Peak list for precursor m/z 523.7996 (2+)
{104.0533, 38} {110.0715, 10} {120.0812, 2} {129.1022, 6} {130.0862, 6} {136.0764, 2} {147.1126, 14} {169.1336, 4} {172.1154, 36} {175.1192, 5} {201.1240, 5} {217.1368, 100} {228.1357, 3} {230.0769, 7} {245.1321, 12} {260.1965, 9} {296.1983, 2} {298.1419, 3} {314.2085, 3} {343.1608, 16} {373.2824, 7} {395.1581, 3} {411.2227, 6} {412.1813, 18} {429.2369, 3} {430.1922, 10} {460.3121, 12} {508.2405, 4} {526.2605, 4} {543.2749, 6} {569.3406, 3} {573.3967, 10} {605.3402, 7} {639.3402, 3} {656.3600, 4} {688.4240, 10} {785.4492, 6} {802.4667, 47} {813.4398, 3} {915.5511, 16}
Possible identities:
1. MLNDLSLIK	99%
Calculated monoisotopic mass: 1045.5842 Da | Precursor error: +0.5 ppm | Explained intensity: 72% | Bonds covered: 8 of 8 | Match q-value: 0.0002 | Order not shown by the fragments: none
Peak identities: y1 147.1126, y2 260.1965, y3 373.2824, y4 460.3121, y5 573.3967, y6 688.4240, y7 802.4667, y8 915.5511, b2 245.1321, y1-H2O 129.1022, y1-NH3 130.0862, a2 217.1368, int. LS 201.1240, int. LN 228.1357, int. ND 230.0769, int. LSL-H2O 296.1983, int. LSL 314.2085, int. LND 343.1608, int. DLSL 429.2369, int. NDLS 430.1922, immonium M 104.0533

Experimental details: Proteins were proteolysed with trypsin. Instrument for these spectra: Q Exactive.